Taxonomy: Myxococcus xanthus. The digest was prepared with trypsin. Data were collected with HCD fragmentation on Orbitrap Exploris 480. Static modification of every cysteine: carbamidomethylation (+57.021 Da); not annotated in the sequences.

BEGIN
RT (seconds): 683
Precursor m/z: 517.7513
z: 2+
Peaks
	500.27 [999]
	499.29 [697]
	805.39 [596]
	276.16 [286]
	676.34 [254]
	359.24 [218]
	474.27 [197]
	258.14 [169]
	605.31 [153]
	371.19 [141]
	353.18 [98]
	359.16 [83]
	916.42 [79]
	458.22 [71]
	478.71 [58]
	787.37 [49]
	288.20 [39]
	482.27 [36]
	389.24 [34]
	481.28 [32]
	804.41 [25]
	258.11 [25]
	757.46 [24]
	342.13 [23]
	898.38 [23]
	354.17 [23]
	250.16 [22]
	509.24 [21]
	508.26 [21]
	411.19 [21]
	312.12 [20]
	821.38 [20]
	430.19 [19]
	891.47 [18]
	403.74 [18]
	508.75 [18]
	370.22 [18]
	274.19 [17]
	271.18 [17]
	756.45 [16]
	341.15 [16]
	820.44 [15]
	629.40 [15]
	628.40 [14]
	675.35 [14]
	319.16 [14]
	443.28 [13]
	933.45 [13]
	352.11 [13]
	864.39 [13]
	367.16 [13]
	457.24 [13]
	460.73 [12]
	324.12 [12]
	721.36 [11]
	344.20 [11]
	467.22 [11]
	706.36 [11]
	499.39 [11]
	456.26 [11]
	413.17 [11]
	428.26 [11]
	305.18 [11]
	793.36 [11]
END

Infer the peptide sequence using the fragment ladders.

A precursor at m/z 517.7513 with charge 2+ means a neutral mass of 1033.488 Da.

Starting from water plus a proton (19.018), the y series reads from the C-terminus:
y2 288.20: +269.18 = maybe L/I + R; order not shown
y3 359.24: +71.04 = A
y4 474.27: +115.03 = perhaps D
y5 605.31: +131.04 = M
y6 676.34: +71.03 = A
y7 805.39: +129.05 = E
y8 933.45: +128.06 = Q
Step from the last y ion to MH+: 101.05 = T

b ladder, starting at 1.007 for a proton, read from the N-terminus:
b? 359.16: +358.15 = unidentified residues
b? 430.19: +71.03 = A

Combined: TQEAM<115.03>A<269.18>. These steps give only the mass of each gap.

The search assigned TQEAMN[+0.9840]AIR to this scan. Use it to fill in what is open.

115.03 Da is N[+0.9840], whose residues add up to 115.027.
269.18 Da is IR, whose residues add up to 269.185.
The peptide's calculated mass is 1033.486 Da.

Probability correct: 0.99
Ions assigned: 271.18: y2-NH3; 288.20: y2; 341.15: b3-H2O; 342.13: b3-NH3; 359.16: b3; 359.24: y3; 413.17: b4-NH3; 430.19: b4; 457.24: y4-NH3; 458.22: y8-H2O++; 474.27: y4; 509.24: precursor-NH3++; 605.31: y5; 676.34: y6; 787.37: y7-H2O; 805.39: y7; 916.42: y8-NH3; 933.45: y8